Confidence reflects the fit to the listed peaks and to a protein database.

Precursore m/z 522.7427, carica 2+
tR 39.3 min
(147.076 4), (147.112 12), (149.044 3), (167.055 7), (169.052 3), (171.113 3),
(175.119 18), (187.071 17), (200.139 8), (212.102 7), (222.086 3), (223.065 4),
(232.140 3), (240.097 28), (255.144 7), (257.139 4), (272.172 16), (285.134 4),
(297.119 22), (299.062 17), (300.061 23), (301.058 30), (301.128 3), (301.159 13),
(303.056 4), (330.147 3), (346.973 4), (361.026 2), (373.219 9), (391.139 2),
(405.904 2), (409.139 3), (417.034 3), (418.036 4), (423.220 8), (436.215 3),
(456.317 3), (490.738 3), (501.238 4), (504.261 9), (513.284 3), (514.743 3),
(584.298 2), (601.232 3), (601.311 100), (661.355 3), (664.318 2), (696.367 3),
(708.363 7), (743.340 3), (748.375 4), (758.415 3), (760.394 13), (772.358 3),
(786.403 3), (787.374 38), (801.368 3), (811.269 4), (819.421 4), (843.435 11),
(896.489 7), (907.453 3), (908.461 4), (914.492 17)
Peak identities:
175.119: y1 +R
272.172: y2 +P
373.219: y3 +T
504.261: y4 +M
601.311: y5 +P
301.159: y5^2
787.374: y7 +GE
255.144: y2-NH3
240.097: b2-H2O
297.119: b3-H2O
187.071: internal GE
330.147: internal PMT
Proposed sequence: EQGEPMTPR (0.99)
PTMs: none; Monoisotopic mass: 1043.4706 Da; Mass error: +0.2 ppm; Backbone bonds with an ion: 6 of 8; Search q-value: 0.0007; Protein: RNA helicase (Dhx38, D4A321); Residues: 1212-1220

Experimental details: Organism(s): Rattus norvegicus. The sample was digested using trypsin. Acquired on Q Exactive with HCD.